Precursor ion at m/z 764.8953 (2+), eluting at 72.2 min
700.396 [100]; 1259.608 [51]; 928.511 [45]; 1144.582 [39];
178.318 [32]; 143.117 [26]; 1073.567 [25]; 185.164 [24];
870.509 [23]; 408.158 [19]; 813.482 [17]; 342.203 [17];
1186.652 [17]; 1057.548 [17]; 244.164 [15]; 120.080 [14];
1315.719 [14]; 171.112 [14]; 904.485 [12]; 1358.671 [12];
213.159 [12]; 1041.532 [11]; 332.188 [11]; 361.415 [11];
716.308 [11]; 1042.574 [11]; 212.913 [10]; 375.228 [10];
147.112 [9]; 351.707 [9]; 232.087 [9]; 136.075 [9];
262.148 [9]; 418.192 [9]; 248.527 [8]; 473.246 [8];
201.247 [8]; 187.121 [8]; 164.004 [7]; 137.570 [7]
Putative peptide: GIVDSEDLPLN[+0.9840]ISR (95%)
Elemental formula: C65H109N17O25 | Calculated mass: 1527.7781 Da | Share of listed intensity explained: 56% | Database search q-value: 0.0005 | Measured neutral mass: 1527.776 Da | Order not shown by the fragments: G1-I2, P9-N11, S13-R14
Explained peaks: 143.117 -> a2; 171.112 -> b2; 185.164 -> internal-IV-CO; 213.159 -> internal-IV; 262.148 -> y2; 342.203 -> internal-LN[+0.9840]I; 375.228 -> y3; 700.396 -> y6; 716.308 -> b7; 813.482 -> y7; 928.511 -> y8; 1057.548 -> y9; 1144.582 -> y10; 1259.608 -> y11; 1358.671 -> y12

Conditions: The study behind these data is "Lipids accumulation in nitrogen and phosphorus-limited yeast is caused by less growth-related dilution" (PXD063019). Species in the dataset: Yarrowia lipolytica and Rhodotorula toruloides. Sample conditions: strain: IFO0880; material: cells; method: label-free data-dependent acquisition, Orbitrap Fusion Lumos. The peptides come from proteins digested with trypsin. The data were collected using HCD fragmentation.